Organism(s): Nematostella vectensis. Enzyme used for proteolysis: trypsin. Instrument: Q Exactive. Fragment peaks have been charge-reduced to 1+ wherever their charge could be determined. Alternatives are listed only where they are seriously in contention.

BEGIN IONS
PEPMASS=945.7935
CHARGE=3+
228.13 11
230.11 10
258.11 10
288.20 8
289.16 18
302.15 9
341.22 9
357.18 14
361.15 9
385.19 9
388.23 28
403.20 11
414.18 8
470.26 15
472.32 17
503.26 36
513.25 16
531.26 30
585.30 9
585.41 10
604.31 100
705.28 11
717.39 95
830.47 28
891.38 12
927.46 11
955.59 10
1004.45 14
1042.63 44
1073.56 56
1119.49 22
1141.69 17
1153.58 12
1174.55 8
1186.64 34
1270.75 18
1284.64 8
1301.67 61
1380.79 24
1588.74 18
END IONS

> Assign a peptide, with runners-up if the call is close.
VAMTQPMSVTTC[Carbamidomethyl]NLDLENLITDVNR (confidence 99%)

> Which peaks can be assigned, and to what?
y(2)	289.16
y(3)	388.23
y(4)	503.26
y(5)	604.31
y(6)	717.39
y(7)	830.47
y(9)	1073.56
y(10)	1186.64
y(11)	1301.67
b(3)	302.15
b(4)	403.20
b(5)	531.26
y(11)-NH3	1284.64
b(4)-H2O	385.19
b(5)-H2O	513.25
int(NL)	228.13
int(TQ)	230.11
int(NLI)	341.22
int(LEN)	357.18
int(MTQ)	361.15
int(LENL)	470.26

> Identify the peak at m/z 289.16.
The signal at m/z 289.16 corresponds to y(2), namely the last 2 residues (NR), charge 1+.

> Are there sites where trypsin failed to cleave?
Zero.

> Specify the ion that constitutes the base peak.
That peak, m/z 604.31, is y(5): the last 5 residues (TDVNR), charge 1+.